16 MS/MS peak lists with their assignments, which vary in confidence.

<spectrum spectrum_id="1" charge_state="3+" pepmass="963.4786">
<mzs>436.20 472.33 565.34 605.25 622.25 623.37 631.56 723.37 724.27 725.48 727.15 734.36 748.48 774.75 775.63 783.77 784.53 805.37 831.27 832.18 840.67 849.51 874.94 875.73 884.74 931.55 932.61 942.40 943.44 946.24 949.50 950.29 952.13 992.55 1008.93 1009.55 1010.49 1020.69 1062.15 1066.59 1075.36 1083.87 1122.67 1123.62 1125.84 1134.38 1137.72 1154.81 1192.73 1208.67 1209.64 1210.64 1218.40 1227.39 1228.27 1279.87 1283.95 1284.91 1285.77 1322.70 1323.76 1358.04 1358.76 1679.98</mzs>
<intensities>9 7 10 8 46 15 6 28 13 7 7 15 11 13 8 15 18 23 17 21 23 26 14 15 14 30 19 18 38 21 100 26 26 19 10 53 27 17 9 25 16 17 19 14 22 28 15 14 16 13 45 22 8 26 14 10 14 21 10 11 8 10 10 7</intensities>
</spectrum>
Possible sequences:
- VRTDITYPAGFMDVISIDK[+43.0058]TGENFR - 90%
Elemental formula: C127H198N34O41S; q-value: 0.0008; Measured neutral mass: 2887.414 Da
Identified fragments: 436.20 -> y3, 472.33 -> b4, 565.34 -> y4, 622.25 -> y5, 623.37 -> y5 M+1, 723.37 -> y6, 724.27 -> y6 M+1, 734.36 -> b13^2+, 840.67 -> b15^2+, 849.51 -> b7, 874.94 -> b16-H2O^2+, 931.55 -> b17-H2O^2+, 1009.55 -> y8, 1010.49 -> y8 M+1, 1020.69 -> y18^2+, 1083.87 -> b19^2+, 1122.67 -> y9, 1123.62 -> y9 M+1, 1134.38 -> b20^2+, 1209.64 -> y10, 1210.64 -> y10 M+1, 1227.39 -> b22^2+, 1322.70 -> y11, 1323.76 -> y11 M+1, 1358.04 -> b24^2+, 1679.98 -> b15

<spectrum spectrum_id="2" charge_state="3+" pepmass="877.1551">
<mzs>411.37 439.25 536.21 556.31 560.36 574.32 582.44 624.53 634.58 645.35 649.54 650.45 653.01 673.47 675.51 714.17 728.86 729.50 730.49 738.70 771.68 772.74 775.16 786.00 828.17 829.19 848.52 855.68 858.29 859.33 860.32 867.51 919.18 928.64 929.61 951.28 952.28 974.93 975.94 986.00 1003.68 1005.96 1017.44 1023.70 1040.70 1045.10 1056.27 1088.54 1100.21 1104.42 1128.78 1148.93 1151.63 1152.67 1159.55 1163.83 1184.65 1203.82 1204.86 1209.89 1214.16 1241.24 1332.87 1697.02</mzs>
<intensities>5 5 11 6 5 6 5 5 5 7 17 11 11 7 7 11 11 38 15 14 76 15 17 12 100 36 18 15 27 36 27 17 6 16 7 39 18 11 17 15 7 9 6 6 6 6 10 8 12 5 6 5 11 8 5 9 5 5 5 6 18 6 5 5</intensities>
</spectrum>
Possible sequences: unassigned
Measured neutral mass: 2628.443 Da

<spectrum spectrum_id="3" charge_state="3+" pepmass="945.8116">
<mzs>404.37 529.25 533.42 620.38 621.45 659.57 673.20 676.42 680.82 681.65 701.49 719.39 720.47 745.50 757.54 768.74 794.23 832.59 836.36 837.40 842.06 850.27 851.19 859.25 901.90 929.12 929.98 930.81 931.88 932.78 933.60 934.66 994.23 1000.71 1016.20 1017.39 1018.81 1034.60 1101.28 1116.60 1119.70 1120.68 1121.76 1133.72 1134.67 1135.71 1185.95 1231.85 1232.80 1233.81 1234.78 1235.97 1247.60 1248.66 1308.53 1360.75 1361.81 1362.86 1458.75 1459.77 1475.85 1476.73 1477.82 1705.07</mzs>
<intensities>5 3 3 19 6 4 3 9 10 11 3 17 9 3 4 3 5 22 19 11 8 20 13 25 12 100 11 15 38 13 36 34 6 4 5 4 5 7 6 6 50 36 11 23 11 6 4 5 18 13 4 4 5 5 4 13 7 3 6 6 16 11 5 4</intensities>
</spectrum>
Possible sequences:
- [+43.0058]-RNQSFC[+57.0215]PTVNLDKLWTLVSEQTR - 75%
Measured neutral mass: 2834.413 Da
Identified fragments: 404.37 -> y3, 529.25 -> b4, 533.42 -> y4, 620.38 -> y5, 621.45 -> y5 M+1, 676.42 -> b5, 680.82 -> b11^2+ or y11^2+, 701.49 -> y6-H2O, 719.39 -> y6, 720.47 -> y6 M+1, 832.59 -> y7, 836.36 -> b6, 837.40 -> b6 M+1, 850.27 -> b14-H2O^2+, 859.25 -> b14^2+, 901.90 -> y15^2+, 933.60 -> y8, 1000.71 -> y17^2+, 1034.60 -> b8, 1116.60 -> b9-NH3, 1119.70 -> y9, 1120.68 -> y9 M+1, 1133.72 -> b9, 1134.67 -> b9 M+1, 1232.80 -> y10, 1233.81 -> y10 M+1, 1247.60 -> b10, 1360.75 -> b11, 1361.81 -> b11 M+1, 1458.75 -> b12-NH3, 1459.77 -> b12-NH3 M+1, 1475.85 -> y12 or b12

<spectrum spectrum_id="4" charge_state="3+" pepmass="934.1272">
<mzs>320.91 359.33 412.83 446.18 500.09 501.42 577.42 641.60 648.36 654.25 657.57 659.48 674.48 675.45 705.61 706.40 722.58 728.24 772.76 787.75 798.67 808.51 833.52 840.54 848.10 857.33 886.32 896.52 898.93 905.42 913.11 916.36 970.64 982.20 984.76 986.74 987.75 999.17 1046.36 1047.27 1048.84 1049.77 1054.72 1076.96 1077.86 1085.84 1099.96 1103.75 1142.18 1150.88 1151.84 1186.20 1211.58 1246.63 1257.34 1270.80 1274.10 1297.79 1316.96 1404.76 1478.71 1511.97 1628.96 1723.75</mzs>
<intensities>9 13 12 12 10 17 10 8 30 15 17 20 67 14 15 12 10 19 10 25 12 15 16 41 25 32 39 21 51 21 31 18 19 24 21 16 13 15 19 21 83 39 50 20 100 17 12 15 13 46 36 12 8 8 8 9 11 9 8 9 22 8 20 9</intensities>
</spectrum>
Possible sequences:
- [+43.0058]-SIWAFGPDATGPNILVDDTLPSEVDK - 40%
Measured neutral mass: 2799.360 Da
Identified fragments: 501.42 -> b4, 577.42 -> y5, 648.36 -> b5, 674.48 -> y6, 675.45 -> y6 M+1, 705.61 -> b6, 722.58 -> y13^2+, 787.75 -> y7, 970.64 -> b9-H2O, 1048.84 -> y20^2+, 1076.96 -> y21^2+, 1103.75 -> b21-H2O^2+, 1150.88 -> y22^2+, 1186.20 -> y23^2+

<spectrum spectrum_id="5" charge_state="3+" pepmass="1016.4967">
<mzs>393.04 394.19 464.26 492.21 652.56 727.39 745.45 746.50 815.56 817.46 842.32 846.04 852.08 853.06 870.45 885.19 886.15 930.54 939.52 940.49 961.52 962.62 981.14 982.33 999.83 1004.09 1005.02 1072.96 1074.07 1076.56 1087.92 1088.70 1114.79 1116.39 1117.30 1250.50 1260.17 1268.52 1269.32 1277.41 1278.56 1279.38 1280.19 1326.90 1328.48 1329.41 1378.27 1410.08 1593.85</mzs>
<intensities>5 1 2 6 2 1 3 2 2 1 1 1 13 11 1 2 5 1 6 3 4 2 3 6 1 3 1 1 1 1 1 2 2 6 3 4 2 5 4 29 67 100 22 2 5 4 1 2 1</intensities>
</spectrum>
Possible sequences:
- DNYVPEVSALD[+57.0215]QEIIEVDPDTKEMLK - 25%
- DNYVPEVSALDQE[+57.0215]IIEVDPDTKEMLK - 5%
The site of the modification is ambiguous.
Measured neutral mass: 3046.468 Da
Identified fragments for the first candidate: 393.04 -> b3, 394.19 -> b3 M+1, 492.21 -> b4, 961.52 -> y8, 962.62 -> y8 M+1, 1116.39 -> y19^2+, 1278.56 -> y22^2+, 1328.48 -> y23^2+

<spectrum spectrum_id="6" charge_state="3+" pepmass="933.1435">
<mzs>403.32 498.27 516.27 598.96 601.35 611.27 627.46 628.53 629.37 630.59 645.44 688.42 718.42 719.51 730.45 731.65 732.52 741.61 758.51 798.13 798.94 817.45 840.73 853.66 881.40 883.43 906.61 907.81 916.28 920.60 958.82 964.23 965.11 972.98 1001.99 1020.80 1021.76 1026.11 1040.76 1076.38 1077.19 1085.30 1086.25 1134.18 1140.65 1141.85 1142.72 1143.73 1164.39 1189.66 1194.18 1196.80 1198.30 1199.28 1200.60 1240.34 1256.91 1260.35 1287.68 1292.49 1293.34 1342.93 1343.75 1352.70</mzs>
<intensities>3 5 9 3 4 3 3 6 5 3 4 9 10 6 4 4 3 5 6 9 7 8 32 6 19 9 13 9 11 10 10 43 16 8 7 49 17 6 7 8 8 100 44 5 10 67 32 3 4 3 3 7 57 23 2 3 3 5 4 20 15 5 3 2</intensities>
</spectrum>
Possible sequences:
- ITGMLLEIDNSELLHM[+57.0215]LESPESLR - 65%
- ITGMLLEIDNSELLH[+57.0215]MLESPESLR - 10%
The site of the modification is ambiguous.
Measured neutral mass: 2796.409 Da
Identified fragments for the first candidate: 403.32 -> b4, 498.27 -> b5-H2O, 516.27 -> b5, 601.35 -> y5, 611.27 -> b6-H2O, 628.53 -> y10^2+, 688.42 -> y6, 741.61 -> y12^2+, 758.51 -> b7, 817.45 -> y7, 840.73 -> b15^2+, 906.61 -> y15^2+, 964.23 -> y16^2+, 1020.80 -> y17^2+, 1085.30 -> y18^2+, 1141.85 -> y19^2+, 1198.30 -> y20^2+, 1292.49 -> y22^2+, 1342.93 -> y23^2+

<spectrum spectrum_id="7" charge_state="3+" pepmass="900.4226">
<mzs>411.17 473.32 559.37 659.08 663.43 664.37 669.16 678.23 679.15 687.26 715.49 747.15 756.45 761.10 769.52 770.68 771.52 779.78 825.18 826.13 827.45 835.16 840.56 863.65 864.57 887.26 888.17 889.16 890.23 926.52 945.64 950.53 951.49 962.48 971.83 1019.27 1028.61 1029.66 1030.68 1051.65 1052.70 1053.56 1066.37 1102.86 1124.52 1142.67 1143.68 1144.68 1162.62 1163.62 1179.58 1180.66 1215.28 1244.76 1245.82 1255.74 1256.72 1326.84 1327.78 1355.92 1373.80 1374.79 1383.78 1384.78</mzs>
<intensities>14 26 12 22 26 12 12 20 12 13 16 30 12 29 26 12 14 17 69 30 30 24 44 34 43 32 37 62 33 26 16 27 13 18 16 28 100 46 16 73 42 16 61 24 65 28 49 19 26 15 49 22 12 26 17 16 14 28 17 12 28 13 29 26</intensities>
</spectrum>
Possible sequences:
- N[-17.0265]NRQPYAVSELAGHQTSAESWGTGR - 30%
- NN[-17.0265]RQPYAVSELAGHQTSAESWGTGR - 30%
- NNRQ[-17.0265]PYAVSELAGHQTSAESWGTGR - 15%
The site of the modification is ambiguous.
Measured neutral mass: 2698.246 Da
Identified fragments for the first candidate: 559.37 -> y5-NH3, 659.08 -> y12^2+, 663.43 -> y6, 664.37 -> y6 M+1, 756.45 -> b6, 761.10 -> b14^2+, 779.78 -> y15^2+, 825.18 -> b15^2+, 827.45 -> b7, 863.65 -> y8, 887.26 -> y17^2+, 926.52 -> b8, 945.64 -> b18-H2O^2+, 950.53 -> y9, 951.49 -> y9 M+1, 1019.27 -> b19^2+, 1051.65 -> y10, 1052.70 -> y10 M+1, 1102.86 -> y21^2+, 1142.67 -> b10, 1162.62 -> y11-NH3, 1163.62 -> y11-NH3 M+1, 1179.58 -> y11, 1180.66 -> y11 M+1, 1244.76 -> y23^2+, 1255.74 -> b11, 1256.72 -> b11 M+1, 1326.84 -> b12, 1327.78 -> b12 M+1, 1373.80 -> y13, 1374.79 -> y13 M+1, 1383.78 -> b13, 1384.78 -> b13 M+1

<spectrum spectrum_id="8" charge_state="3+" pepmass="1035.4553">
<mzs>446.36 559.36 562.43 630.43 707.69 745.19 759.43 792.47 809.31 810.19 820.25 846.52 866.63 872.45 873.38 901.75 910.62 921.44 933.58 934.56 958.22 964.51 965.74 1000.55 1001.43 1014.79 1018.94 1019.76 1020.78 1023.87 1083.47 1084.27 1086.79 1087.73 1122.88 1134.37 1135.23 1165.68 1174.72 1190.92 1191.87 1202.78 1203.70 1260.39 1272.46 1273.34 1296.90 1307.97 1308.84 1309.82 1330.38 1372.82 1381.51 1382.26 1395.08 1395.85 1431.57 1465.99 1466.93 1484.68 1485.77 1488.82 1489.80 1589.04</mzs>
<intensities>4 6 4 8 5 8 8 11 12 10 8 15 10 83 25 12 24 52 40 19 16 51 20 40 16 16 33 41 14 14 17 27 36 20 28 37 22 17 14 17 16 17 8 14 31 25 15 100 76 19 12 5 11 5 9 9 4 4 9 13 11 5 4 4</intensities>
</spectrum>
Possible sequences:
- VDEFPLC[+57.0215]GHMVSDEYEQLSSEALEAAR, carrying a sodium ion in place of a proton (+21.982 Da) at an undetermined site - 90%
Measured neutral mass: 3103.344 Da
Identified fragments: 446.36 -> y4, 559.36 -> y5, 630.43 -> y6, 745.19 -> y13^2+, 759.43 -> y7, 809.31 -> y14^2+ or b14^2+, 846.52 -> y8, 872.45 -> y23^3+, 910.62 -> y16^2+, 921.44 -> y24^3+, 933.58 -> y9, 934.56 -> y9 M+1, 964.51 -> y25^3+, 1086.79 -> b18^2+, 1122.88 -> y20^2+, 1174.72 -> y11, 1202.78 -> y21^2+, 1307.97 -> y23^2+, 1330.38 -> b23^2+, 1381.51 -> y24^2+, 1395.08 -> b24^2+, 1465.99 -> b26^2+, 1488.82 -> y13, 1489.80 -> y13 M+1

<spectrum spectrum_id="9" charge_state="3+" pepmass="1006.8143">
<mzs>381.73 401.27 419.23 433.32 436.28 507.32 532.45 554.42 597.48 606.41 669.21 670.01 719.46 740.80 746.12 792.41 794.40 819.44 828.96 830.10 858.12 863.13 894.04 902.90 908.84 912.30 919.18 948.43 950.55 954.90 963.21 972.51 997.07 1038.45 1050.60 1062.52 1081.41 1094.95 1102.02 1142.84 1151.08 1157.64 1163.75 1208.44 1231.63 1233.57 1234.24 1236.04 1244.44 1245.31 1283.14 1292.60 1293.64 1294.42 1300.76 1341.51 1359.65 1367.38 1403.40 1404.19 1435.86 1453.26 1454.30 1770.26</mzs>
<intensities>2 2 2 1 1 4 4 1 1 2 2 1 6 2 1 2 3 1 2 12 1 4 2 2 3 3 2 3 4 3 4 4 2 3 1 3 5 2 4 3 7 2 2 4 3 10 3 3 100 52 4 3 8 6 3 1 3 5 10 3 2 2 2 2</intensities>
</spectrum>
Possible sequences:
- ITAFVPNDGC[+57.0215]LNFIEENDEVLVAGFGR plus a sodium ion in place of a proton (+21.982 Da), site not determined - 40%
Measured neutral mass: 3017.421 Da
Identified fragments: 507.32 -> y5, 532.45 -> b5, 719.46 -> y7, 972.51 -> y17^2+, 1062.52 -> y10, 1081.41 -> y19^2+, 1244.44 -> y22^2+, 1283.14 -> b23-H2O^2+, 1293.64 -> y23^2+, 1367.38 -> y24^2+

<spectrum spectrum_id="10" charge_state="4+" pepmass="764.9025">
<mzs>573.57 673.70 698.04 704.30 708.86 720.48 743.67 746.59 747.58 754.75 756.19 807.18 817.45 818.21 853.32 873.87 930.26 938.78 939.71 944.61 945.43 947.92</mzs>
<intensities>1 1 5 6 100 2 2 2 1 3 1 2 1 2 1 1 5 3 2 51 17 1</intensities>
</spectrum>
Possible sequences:
- LIPDSIGKDIEK[+43.0058]AC[+57.0215]QSIYPLHDVFVR - 20%
- [+43.0058]-LIPDSIGKDIEKAC[+57.0215]QSIYPLHDVFVR - 10%
- LIPDSIGK[+43.0058]DIEKAC[+57.0215]QSIYPLHDVFVR - 5%
The site of the modification is ambiguous.
Measured neutral mass: 3055.581 Da
Identified fragments for the first candidate: 944.61 -> y24^3+

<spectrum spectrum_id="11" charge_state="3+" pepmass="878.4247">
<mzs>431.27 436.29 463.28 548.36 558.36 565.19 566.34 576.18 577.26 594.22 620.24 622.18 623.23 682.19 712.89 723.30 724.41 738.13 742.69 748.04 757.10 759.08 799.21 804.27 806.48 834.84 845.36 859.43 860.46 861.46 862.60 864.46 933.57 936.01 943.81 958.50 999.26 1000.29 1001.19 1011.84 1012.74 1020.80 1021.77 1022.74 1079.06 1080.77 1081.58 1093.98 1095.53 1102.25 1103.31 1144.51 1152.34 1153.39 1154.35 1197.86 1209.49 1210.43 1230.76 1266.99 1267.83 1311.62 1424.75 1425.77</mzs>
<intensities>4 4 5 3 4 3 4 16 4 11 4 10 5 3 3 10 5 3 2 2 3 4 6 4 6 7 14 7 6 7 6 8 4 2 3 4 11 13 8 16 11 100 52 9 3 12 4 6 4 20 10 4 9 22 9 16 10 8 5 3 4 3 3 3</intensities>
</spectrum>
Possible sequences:
- TDITYPAGFMDVISIDK[+43.0058]TGENFR - 60%
Measured neutral mass: 2632.252 Da
Identified fragments: 431.27 -> b4, 436.29 -> y3, 565.19 -> y4, 576.18 -> b5-H2O, 577.26 -> b5-H2O M+1, 594.22 -> b5, 622.18 -> y5, 623.23 -> y5 M+1, 712.89 -> b13^2+, 723.30 -> y6, 724.41 -> y6 M+1, 1011.84 -> y18-H2O^2+ or y18-NH3^2+, 1020.80 -> y18^2+, 1102.25 -> y19^2+, 1152.34 -> y20^2+, 1209.49 -> y10, 1210.43 -> y10 M+1, 1311.62 -> b12, 1424.75 -> b13

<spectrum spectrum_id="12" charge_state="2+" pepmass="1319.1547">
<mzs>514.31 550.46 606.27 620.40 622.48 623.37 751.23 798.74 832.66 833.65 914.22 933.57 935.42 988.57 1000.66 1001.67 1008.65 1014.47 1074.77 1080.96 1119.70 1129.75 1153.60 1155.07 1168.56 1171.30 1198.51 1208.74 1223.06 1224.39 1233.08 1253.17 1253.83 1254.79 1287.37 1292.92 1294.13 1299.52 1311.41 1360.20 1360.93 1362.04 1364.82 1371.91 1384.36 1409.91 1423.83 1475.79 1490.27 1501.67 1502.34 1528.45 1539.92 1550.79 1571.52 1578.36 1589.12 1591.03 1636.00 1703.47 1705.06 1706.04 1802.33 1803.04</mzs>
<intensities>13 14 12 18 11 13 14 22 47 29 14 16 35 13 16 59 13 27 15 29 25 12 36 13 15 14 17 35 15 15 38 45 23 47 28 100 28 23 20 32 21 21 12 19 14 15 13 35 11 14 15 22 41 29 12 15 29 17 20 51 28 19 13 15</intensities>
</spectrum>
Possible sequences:
- NQSFC[+57.0215]PTVN[+0.9840]LDKLWTLVSEQTR - 75%
- N[+0.9840]QSFC[+57.0215]PTVNLDKLWTLVSEQTR - 15%
The site of the modification is ambiguous.
Measured neutral mass: 2636.295 Da
Identified fragments for the first candidate: 620.40 -> y5 or b5-NH3, 832.66 -> y7, 833.65 -> y7 M+1, 933.57 -> y8, 1119.70 -> y9, 1155.07 -> y19^2+, 1198.51 -> y20^2+, 1233.08 -> y10, 1360.93 -> y11, 1362.04 -> y11 M+1, 1475.79 -> y12, 1589.12 -> y13, 1705.06 -> b14, 1706.04 -> b14 M+1, 1803.04 -> y15

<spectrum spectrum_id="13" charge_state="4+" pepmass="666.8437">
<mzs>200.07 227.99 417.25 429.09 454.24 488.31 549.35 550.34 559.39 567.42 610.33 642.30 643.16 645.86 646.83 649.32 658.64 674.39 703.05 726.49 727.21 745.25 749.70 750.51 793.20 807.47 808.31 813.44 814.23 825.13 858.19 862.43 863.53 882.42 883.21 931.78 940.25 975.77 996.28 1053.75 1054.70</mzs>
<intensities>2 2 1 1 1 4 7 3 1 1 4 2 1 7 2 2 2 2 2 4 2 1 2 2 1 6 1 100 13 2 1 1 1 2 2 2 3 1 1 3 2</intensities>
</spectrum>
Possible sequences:
- [+57.0215]-NLPYKVTQDELKEVFEDAAEIR - 10%
- NLPYKVTQD[+57.0215]ELKEVFEDAAEIR - 10%
- NLPYKVTQDELK[+57.0215]EVFEDAAEIR - 5%
- NLPYK[+57.0215]VTQDELKEVFEDAAEIR - 5%
The site of the modification is ambiguous.
Measured neutral mass: 2663.346 Da
Identified fragments for the first candidate: 488.31 -> y4, 726.49 -> b18^3+, 1053.75 -> b17^2+

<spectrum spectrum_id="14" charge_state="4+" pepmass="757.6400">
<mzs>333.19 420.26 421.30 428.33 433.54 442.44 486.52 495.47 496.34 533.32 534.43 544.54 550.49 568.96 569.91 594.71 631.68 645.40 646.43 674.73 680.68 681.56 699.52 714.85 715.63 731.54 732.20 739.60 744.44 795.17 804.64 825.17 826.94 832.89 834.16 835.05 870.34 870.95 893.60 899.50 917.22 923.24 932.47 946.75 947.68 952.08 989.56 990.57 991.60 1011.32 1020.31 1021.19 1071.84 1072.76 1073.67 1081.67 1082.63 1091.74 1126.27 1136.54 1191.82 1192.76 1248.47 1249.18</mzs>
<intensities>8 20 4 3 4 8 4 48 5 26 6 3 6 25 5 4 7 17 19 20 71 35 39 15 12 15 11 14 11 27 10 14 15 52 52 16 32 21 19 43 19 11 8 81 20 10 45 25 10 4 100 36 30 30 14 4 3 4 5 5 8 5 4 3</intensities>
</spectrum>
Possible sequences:
- GTLKGHN[+0.9840]GWVTQIATTPQFPDMILSASR - 80%
Measured neutral mass: 3026.531 Da
Identified fragments: 333.19 -> y3, 420.26 -> y4, 421.30 -> y4 M+1, 495.47 -> y9^2+, 533.32 -> y5, 534.43 -> y5 M+1, 568.96 -> y10^2+, 646.43 -> y6, 680.68 -> b19^3+, 732.20 -> y13^2+, 825.17 -> b16-H2O^2+, 832.89 -> b23^3+, 834.16 -> b16^2+, 870.34 -> b24^3+, 899.50 -> b25^3+, 946.75 -> b18^2+, 952.08 -> b27^3+, 989.56 -> y9, 990.57 -> y9 M+1, 1020.31 -> b19^2+, 1126.27 -> b21^2+, 1136.54 -> y10, 1191.82 -> b22^2+, 1248.47 -> b23^2+

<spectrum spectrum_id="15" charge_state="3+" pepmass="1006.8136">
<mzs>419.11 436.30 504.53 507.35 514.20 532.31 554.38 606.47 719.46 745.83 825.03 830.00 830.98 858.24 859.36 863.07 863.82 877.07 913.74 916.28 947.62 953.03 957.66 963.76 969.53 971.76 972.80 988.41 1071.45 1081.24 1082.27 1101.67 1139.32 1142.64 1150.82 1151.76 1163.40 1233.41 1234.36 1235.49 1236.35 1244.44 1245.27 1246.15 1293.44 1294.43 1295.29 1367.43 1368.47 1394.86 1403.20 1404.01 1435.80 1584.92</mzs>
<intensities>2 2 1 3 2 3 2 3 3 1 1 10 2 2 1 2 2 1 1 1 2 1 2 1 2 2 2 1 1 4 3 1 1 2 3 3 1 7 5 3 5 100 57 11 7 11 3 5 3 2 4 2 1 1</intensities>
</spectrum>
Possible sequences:
- ITAFVPNDGC[+57.0215]LNFIEENDEVLVAGFGR, carrying a sodium ion in place of a proton (+21.982 Da) at an undetermined site - 40%
Measured neutral mass: 3017.419 Da
Identified fragments: 507.35 -> y5, 532.31 -> b5, 606.47 -> y6, 719.46 -> y7, 947.62 -> y9, 1081.24 -> y19^2+, 1150.82 -> b20^2+, 1244.44 -> y22^2+, 1367.43 -> y24^2+

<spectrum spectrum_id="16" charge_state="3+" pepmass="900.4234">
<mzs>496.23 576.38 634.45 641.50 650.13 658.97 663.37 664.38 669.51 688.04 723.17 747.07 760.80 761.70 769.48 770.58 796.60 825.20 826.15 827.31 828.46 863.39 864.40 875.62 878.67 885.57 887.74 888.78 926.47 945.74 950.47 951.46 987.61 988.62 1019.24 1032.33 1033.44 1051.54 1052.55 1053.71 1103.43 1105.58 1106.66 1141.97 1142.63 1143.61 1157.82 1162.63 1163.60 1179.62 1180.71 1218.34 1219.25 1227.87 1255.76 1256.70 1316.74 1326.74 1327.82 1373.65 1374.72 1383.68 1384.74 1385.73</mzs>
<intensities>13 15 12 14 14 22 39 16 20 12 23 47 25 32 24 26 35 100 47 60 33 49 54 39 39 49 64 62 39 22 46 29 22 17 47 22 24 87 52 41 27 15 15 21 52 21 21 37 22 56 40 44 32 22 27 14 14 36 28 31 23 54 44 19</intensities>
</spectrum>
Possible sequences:
- NNRQ[-17.0265]PYAVSELAGHQTSAESWGTGR - 30%
- N[-17.0265]NRQPYAVSELAGHQTSAESWGTGR - 20%
- NN[-17.0265]RQPYAVSELAGHQTSAESWGTGR - 20%
The site of the modification is ambiguous.
Measured neutral mass: 2698.248 Da
Identified fragments for the first candidate: 496.23 -> b4, 576.38 -> y5, 658.97 -> y12^2+, 663.37 -> y6, 664.38 -> y6 M+1, 723.17 -> y14^2+, 760.80 -> b14^2+, 825.20 -> b15^2+, 827.31 -> b7, 828.46 -> b7 M+1, 863.39 -> y8, 875.62 -> b16^2+, 887.74 -> y17^2+, 926.47 -> b8, 950.47 -> y9, 951.46 -> y9 M+1, 1019.24 -> b19^2+, 1033.44 -> y10-H2O, 1051.54 -> y10, 1052.55 -> y10 M+1, 1142.63 -> b10, 1143.61 -> b10 M+1, 1179.62 -> y11, 1180.71 -> y11 M+1, 1255.76 -> b11, 1256.70 -> b11 M+1, 1316.74 -> y12, 1326.74 -> b12, 1327.82 -> b12 M+1, 1373.65 -> y13, 1374.72 -> y13 M+1, 1383.68 -> b13, 1384.74 -> b13 M+1

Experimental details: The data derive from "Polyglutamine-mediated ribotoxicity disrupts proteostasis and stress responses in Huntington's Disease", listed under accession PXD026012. Species listed for the study: Homo sapiens and Mus musculus. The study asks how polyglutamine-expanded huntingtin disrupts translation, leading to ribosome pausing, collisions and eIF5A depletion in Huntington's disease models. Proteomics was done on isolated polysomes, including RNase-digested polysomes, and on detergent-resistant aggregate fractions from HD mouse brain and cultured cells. The digesting enzyme was trypsin. Low-resolution MS/MS; allow 0.5 m/z on fragment masses.